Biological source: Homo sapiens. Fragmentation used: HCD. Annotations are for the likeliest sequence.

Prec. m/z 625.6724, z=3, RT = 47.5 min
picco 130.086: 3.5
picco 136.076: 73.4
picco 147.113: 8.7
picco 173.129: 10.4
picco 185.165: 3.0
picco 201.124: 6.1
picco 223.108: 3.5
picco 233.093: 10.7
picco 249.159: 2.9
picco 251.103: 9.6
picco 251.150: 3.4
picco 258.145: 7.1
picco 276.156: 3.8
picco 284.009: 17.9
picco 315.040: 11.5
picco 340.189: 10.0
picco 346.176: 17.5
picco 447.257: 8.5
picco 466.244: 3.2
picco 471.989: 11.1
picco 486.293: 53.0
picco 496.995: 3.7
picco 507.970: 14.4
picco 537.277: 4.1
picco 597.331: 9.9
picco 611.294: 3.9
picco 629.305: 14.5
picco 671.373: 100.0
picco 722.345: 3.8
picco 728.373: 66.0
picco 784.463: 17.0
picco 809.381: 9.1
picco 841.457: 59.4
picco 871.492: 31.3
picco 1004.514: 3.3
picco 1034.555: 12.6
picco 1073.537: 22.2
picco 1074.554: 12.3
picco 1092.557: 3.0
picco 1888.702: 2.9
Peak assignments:
- 147.11: y1
- 276.16: y2
- 486.29: y4
- 671.37: y6
- 784.46: y7
- 871.49: y8
- 1034.56: y9
- 251.15: b2
- 466.24: b4
- 629.31: b5
- 728.37: b6
- 841.46: b7
- 1004.51: b8
- 130.09: y1-NH3
- 258.15: y2-H2O
- 597.33: y5-NH3
- 611.29: b5-H2O
- 1073.54: b9-H2O
- 537.28: b9-H2O 2+
- 173.13: int(SL-CO)
- 201.12: int(SL)
- 223.11: int(SY-CO)
- 233.09: int(SY-H2O)
- 251.10: int(SY)
- 340.19: int(PLE)
- 136.08: imm Y
Proposed peptides:
#1 HLQSYVIYSLGQPLEK (0.99)
Molecular formula: C87H135N21O25; Calculated mass: 1873.9938 Da; Precursor mass error: +0.8 ppm; Intensity explained: 82%; Measured neutral mass: 1873.995 Da; Residues whose order the peaks leave open: H1-L2, Q3-S4, G11-Q12, P13-L14